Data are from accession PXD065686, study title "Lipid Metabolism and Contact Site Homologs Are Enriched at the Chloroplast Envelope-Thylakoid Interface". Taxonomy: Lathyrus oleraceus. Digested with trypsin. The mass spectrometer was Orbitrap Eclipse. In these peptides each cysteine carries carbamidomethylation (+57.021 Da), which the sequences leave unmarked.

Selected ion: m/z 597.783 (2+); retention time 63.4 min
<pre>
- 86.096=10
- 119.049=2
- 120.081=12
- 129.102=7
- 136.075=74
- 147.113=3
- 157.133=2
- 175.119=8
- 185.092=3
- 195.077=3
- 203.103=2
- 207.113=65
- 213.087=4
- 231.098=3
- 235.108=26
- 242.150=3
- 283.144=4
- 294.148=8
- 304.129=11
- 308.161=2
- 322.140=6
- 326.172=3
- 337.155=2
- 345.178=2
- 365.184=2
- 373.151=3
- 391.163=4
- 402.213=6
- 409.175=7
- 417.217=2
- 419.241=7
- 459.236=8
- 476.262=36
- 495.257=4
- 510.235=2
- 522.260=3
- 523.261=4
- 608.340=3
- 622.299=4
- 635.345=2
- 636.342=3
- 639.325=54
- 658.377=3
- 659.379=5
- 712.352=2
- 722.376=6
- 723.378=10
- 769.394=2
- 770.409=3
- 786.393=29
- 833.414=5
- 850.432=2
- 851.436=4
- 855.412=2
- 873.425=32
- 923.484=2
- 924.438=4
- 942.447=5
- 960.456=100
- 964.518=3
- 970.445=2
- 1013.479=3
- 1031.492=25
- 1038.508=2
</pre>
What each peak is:
960.456 → y8
136.075 → imm(Y)
207.113 → a2
639.325 → y5
476.262 → y4
873.425 → y7
786.393 → y6
235.108 → b2
1031.492 → y9
120.081 → imm(F)
304.129 → b3-H2O
175.119 → y1
294.148 → a3
459.236 → y4-NH3
409.175 → b4
419.241 → y3
322.140 → b3
402.213 → y3-NH3
942.447 → y8-H2O
622.299 → y5-NH3
391.163 → b4-H2O
1013.479 → y9-H2O
855.412 → y7-H2O
Candidate: YASSFYGPFR
Match probability: 99%
Elemental formula: C58H75N13O15
Intensity explained: 79%
Stretches of unproven order: P8-F9
Looks chimeric with: ETIQSLIDM[Oxidation]K, charge 2, m/z 597.31; its peaks: y1 147.113, b2 231.098, y4 522.260, y5 635.345, y6 722.376, y7 850.432